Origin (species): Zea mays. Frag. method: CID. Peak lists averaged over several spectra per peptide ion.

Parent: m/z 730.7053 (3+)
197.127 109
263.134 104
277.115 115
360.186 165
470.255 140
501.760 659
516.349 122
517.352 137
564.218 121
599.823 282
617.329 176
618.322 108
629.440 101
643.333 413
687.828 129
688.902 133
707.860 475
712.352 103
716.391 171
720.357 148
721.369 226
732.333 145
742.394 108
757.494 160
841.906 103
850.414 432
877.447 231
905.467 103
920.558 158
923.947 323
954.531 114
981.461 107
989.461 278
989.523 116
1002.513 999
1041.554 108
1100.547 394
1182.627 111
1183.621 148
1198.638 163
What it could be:
1. LVMFGGGNPEFSASTHALLNK, probability 0.90
Formula: C98H152N26O29S | Theoretical neutral mass: 2189.0939 Da | Bond coverage: 6 of 20 | Residues the ladder does not order: L1-V2, G5-N8, P9-F11, A13-K21
Matched peaks: 707.860 [y13++], 841.906 [y17-NH3++], 850.414 [y17++], 923.947 [y18++], 954.531 [y9], 989.461 [y19++], 1041.554 [y10]